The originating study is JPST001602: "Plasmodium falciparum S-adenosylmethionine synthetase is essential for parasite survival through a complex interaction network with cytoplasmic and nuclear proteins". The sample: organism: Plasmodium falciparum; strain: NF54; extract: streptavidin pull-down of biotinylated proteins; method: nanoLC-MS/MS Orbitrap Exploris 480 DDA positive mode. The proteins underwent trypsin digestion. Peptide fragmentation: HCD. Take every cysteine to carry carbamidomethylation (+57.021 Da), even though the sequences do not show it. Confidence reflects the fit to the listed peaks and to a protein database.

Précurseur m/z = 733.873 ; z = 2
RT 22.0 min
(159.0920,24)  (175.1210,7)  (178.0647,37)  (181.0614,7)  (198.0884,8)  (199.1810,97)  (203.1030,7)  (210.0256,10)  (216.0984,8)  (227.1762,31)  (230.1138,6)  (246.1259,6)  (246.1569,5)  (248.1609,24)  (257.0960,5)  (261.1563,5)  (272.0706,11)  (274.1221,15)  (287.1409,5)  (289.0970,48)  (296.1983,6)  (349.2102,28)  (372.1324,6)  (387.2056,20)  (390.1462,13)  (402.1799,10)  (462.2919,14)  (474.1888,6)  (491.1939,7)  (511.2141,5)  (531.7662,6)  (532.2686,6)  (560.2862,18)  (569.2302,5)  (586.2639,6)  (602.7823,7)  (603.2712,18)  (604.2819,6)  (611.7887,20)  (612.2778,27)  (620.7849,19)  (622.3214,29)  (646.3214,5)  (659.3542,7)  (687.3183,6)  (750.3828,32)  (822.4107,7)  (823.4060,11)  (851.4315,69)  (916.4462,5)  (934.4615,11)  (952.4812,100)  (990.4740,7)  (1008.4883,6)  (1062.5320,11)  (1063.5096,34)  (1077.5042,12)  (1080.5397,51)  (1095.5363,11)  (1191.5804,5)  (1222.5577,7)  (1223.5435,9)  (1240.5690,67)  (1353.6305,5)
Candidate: LLCQTTQCLTTK, probability 0.99
Mods: only the fixed ones; Calculated monoisotopic mass: 1465.7269 Da; Cleavages seen: 10 of 11; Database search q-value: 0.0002
Peak assignments: y8 at 952.4812, a2 at 199.1810, y7 at 851.4315, y10 at 1240.5690, y9 at 1080.5397, internal-CQ at 289.0970, y9-NH3 at 1063.5096, y6 at 750.3828, b2 at 227.1762, y5 at 622.3214, y3 at 349.2102, y10-NH3²⁺ at 612.2778, y2 at 248.1609, y10-H2O²⁺ at 611.7887, b3 at 387.2056, y10²⁺ at 620.7849, internal-LC at 274.1221, y4 at 462.2919, internal-CQT at 390.1462, y9-H2O at 1062.5320, y8-H2O at 934.4615, internal-LCQ at 402.1799, y10-NH3 at 1223.5435, internal-TT at 203.1030, y10-H2O at 1222.5577, internal-CQTT at 491.1939, internal-CQT-H2O at 372.1324, internal-QT at 230.1138, y9-NH3²⁺ at 532.2686, internal-LC-CO at 246.1259, y9-H2O²⁺ at 531.7662, y11 at 1353.6305